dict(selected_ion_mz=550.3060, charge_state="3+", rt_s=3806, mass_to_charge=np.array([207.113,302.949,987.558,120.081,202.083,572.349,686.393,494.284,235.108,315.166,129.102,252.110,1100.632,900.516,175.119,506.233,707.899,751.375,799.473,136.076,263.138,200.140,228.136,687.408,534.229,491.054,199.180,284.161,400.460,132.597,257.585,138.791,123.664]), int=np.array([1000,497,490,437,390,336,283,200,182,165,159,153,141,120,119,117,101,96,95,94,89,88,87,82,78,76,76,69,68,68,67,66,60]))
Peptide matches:
- SFSNIISTLNPTAKR	99%
Modifications: none
Elemental formula: C72H121N21O23
Theoretical neutral mass: 1647.8944 Da
Precursor mass error: +1.1 ppm
Explained intensity: 69%
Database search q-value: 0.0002
From protein: Glutaminyl-peptide cyclotransferase (QPCT, Q16769)
Species: Homo sapiens
Neutral mass: 1647.896 Da
Labelled peaks:
mz,ion
120.081,immonium F
175.119,y1
200.140,AK internal
202.083,SN internal
207.113,a2
228.136,NI internal
235.108,b2
315.166,SNI internal
494.284,y9++
572.349,y5
686.393,y6
707.899,y13++
799.473,y7
900.516,y8
987.558,y9
1100.632,y10

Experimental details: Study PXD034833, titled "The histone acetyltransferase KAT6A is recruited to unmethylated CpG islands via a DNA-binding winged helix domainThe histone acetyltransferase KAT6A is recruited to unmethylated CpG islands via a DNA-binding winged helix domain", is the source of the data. The biological source of the sample is Homo sapiens. Recorded for this sample: strain: HEK293; material: cells; extract: FLAG immunoprecipitation. Enzyme: trypsin. Mass spectrometer: Q Exactive HF. Fragmentation method: HCD.